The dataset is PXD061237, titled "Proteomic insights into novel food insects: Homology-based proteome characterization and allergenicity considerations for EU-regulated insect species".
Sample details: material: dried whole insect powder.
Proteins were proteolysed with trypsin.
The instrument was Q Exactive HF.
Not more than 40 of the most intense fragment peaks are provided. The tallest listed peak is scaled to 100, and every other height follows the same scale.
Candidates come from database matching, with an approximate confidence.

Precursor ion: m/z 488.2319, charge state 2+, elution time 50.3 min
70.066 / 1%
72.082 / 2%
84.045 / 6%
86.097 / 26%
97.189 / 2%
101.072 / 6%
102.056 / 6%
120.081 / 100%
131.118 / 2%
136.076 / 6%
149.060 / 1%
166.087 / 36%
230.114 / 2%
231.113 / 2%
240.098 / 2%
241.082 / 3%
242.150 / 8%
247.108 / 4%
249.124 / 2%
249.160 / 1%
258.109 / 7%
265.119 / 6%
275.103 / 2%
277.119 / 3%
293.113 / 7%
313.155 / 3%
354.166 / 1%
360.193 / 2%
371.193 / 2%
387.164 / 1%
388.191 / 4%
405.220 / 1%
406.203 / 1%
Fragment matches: 166.087 -> y1 +F, 313.155 -> y2 +F, 293.113 -> b2 +EY, 406.203 -> b3 +L, 275.103 -> b2-H2O, 388.191 -> b3-H2O, 102.056 -> a1, 265.119 -> a2, 230.114 -> internal QE-CO, 240.098 -> internal QE-H2O, 242.150 -> internal LQ, 249.124 -> internal EF-CO, 258.109 -> internal QE, 277.119 -> internal EF, 371.193 -> internal LQE, 84.045 -> Imm-E-H2O, 86.097 -> Imm-L/I, 101.072 -> Imm-Q, 120.081 -> Imm-F, 136.076 -> Imm-Y
Peptide: EYLQEFF
Confidence: 85%
Mods: none | Precursor error: +11.0 ppm | Share of listed intensity explained: 91% | Backbone bonds with an ion: 4 of 6 | From protein: Vitellogenin B (A0A4Y5R7W2) | Location: 85-91 | Measured neutral mass: 974.449 Da